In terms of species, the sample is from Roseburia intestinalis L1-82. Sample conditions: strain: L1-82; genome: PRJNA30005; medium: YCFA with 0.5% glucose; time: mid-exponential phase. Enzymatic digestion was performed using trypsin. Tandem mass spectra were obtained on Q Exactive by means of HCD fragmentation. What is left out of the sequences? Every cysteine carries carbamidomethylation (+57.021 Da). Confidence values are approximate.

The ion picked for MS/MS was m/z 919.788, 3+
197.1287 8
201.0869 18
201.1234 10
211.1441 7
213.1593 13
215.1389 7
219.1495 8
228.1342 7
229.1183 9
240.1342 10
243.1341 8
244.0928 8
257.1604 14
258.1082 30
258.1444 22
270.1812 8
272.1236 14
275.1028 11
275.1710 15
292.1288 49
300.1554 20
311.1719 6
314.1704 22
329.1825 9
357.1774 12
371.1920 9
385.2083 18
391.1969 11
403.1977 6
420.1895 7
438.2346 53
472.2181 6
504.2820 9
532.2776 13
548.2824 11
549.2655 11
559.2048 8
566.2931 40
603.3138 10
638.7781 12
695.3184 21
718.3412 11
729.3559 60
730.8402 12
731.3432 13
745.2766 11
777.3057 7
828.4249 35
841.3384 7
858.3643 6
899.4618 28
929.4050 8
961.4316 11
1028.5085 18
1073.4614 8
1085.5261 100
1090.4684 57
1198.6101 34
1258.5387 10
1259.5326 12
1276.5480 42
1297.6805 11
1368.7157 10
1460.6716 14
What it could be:
- LAEAFADNEEWLAVLGEAVYQYQK | almost certain
Modifications: none
Monoisotopic mass: 2756.3334 Da
Matched intensity: 80%
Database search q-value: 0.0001
Source protein: Polyribonucleotide nucleotidyltransferase (pnp, C7GDJ9)
Residues: 298-321
Organism: Roseburia intestinalis
Neutral mass: 2756.342 Da
Order taken from the database: L1-E3, N8-E9, Q23-K24
Fragment annotation: 275.1710 -> y2; 438.2346 -> y3; 566.2931 -> y4; 729.3559 -> y5; 828.4249 -> y6; 899.4618 -> y7; 1028.5085 -> y8; 1085.5261 -> y9; 1198.6101 -> y10; 1297.6805 -> y11; 1368.7157 -> y12; 314.1704 -> b3; 385.2083 -> b4; 532.2776 -> b5; 603.3138 -> b6; 718.3412 -> b7; 961.4316 -> b9; 1090.4684 -> b10; 1276.5480 -> b11; 1460.6716 -> b13; 257.1604 -> y2-H2O; 258.1444 -> y2-NH3; 548.2824 -> y4-H2O; 549.2655 -> y4-NH3; 1258.5387 -> b11-H2O; 1259.5326 -> b11-NH3; 504.2820 -> a5; 201.0869 -> internal AE; 213.1593 -> internal VL; 244.0928 -> internal NE; 258.1082 -> internal GEA; 270.1812 -> internal VLG; 272.1236 -> internal AEA; 292.1288 -> internal YQ; 300.1554 -> internal LGE; 357.1774 -> internal GEAV; 371.1920 -> internal LGEA; 391.1969 -> internal VYQ; 420.1895 -> internal QYQ